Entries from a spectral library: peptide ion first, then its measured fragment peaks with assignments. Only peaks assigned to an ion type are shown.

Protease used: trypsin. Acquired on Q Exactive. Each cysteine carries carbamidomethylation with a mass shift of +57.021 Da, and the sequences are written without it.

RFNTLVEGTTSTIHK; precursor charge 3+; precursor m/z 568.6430
    102.056,30 = imm(E)
    110.072,59 = imm(H)
    112.088,5 = imm(R-NH3)
    120.082,46 = imm(F)
    129.103,74 = y1-H2O
    130.087,19 = y1-NH3
    147.113,27 = y1
    201.122,10 = int. VE-CO
    229.119,5 = int. VE
    251.151,8 = int. IH
    266.161,14 = y2-H2O
    284.172,50 = y2
    304.179,6 = b2
    418.221,9 = b3
    491.272,23 = a4
    501.256,13 = b4-H2O
    519.268,100 = b4
    585.334,7 = y5
    604.358,27 = a5
    632.359,67 = b5
    686.383,11 = y6
    703.424,24 = a6
    731.419,29 = b6
    973.496,11 = y9
Confidence: very strong